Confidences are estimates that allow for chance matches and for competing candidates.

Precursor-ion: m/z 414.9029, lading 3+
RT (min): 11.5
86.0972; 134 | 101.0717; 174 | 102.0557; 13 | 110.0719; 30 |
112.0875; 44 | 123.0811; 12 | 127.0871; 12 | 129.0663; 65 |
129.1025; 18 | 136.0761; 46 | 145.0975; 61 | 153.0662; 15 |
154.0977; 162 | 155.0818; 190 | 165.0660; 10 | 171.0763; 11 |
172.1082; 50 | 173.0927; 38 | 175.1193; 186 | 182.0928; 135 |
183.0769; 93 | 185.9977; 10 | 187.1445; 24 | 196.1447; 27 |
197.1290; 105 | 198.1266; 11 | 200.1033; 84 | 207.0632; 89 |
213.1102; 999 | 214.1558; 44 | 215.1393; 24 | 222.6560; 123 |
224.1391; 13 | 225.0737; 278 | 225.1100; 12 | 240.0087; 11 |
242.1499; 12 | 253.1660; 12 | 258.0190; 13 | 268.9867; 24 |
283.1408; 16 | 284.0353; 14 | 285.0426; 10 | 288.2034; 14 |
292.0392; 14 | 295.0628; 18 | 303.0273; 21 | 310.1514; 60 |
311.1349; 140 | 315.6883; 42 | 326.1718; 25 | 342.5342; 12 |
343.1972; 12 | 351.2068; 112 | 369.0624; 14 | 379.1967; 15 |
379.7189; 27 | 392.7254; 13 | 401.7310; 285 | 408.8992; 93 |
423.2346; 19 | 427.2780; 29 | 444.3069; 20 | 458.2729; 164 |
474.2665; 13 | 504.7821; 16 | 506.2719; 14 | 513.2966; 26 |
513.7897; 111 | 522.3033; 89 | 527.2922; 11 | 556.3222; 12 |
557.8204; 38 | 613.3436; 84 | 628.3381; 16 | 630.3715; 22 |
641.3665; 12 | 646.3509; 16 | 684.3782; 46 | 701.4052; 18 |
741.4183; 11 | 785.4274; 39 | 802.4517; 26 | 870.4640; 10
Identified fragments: y1 +R = 175.1193, y3 +LR = 444.3069, y3^2 = 222.6560, y5 +GE = 630.3715, y5^2 = 315.6883, y6 +A = 701.4052, y6^2 = 351.2068, y7 +T = 802.4517, y7^2 = 401.7310, y8^2 +I = 458.2729, y9^2 +Q = 522.3033, y10^2 +A = 557.8204, b2 +QA = 200.1033, y3-17 = 427.2780, y4-17 = 556.3222, y5-17 = 613.3436, y6-17 = 684.3782, y7-17 = 785.4274, y7-18^2 = 392.7254, y9-18^2 = 513.2966, y9-17^2 = 513.7897, b2-18 = 182.0928, b2-17 = 183.0769, b3-18 = 310.1514, b3-17 = 311.1349, b4-18 = 423.2346, a1 = 101.0717, a2 = 172.1082, p-18^3 = 408.8992, AG internal = 129.0663, TA-28 internal = 145.0975, TA-18 internal = 155.0818, TA internal = 173.0927, IT-28 internal = 187.1445, IT-18 internal = 197.1290, QI-28 internal = 214.1558, IT internal = 215.1393, QI internal = 242.1499, QIT internal = 343.1972, imm(L/I) = 86.0972, imm(E) = 102.0557, imm(R-17) = 112.0875
Best hit: QAQITAGELRR (very strong)
Mass error: +2.3 ppm
Share of listed intensity explained: 59%
Bonds covered: 8 of 10
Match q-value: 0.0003
Neutral mass: 1241.687 Da

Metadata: Taxon: Nitrospira moscoviensis. Sample conditions: strain: M-1; genome: NZ_CP011801.1; material: cells; medium: NOB mineral salts medium with nitrite; setting: membrane bioreactor, steady state; extract: membrane protein fraction (DDM solubilised). Proteins were subjected to digestion with trypsin. Instrument = Q Exactive.